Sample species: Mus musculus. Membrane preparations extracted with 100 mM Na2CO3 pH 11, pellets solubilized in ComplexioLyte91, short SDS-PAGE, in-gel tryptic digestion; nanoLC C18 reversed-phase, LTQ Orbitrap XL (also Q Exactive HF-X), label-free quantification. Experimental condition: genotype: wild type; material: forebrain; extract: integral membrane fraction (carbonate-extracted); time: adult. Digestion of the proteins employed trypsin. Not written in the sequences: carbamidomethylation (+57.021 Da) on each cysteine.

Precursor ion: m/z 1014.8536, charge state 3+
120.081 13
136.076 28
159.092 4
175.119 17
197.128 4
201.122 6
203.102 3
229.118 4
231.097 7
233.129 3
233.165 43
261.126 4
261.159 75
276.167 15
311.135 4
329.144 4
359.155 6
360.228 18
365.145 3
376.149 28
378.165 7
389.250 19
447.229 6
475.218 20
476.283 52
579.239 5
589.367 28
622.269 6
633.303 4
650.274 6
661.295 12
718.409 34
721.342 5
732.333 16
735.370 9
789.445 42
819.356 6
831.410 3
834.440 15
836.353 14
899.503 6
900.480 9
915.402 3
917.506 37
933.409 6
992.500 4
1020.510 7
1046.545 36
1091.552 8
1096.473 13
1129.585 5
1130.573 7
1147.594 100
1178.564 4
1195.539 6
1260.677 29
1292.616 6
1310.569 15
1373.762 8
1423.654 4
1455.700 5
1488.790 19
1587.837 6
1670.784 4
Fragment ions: 175.12 y(1) +R | 276.17 y(2) +T | 389.25 y(3) +L | 476.28 y(4) +S | 589.37 y(5) +I | 718.41 y(6) +E | 789.45 y(7) +A | 917.51 y(8) +Q | 1046.55 y(9) +E | 1147.59 y(10) +T | 1260.68 y(11) +I | 1373.76 y(12) +L | 1488.79 y(13) +D | 261.16 b(2) +FI | 360.23 b(3) +V | 735.37 b(6) +PYD | 834.44 b(7) +V | 1020.51 b(8) +W | 1091.55 b(9) +A | 1455.70 b(12) +SNY | 900.48 y(8)-NH3 | 1129.59 y(10)-H2O | 1130.57 y(10)-NH3 | 233.17 a(2) | 197.13 int VP | 201.12 int IS | 203.10 int TE-CO | 229.12 int DL | 231.10 int TE | 311.14 int EQA-H2O | 329.14 int EQA | 359.16 int TEQ | 365.15 int SNY | 376.15 int PYD | 378.17 int YDV | 475.22 int VPYD | 661.30 int PYDVW | 732.33 int PYDVWA | 120.08 imm. F | 136.08 imm. Y | 159.09 imm. W
Best match: FIVPYDVWASNYVDLITEQAEISLTR
Confidence: 0.99
Modifications: none
Chemical formula: C141H212N32O43
Monoisotopic mass: 3041.5386 Da
Intensity explained: 85%
Protein's organism: Mus musculus
Observed mass: 3041.539 Da
Residues the ladder does not order: F1-I2, P4-D6, S10-Y12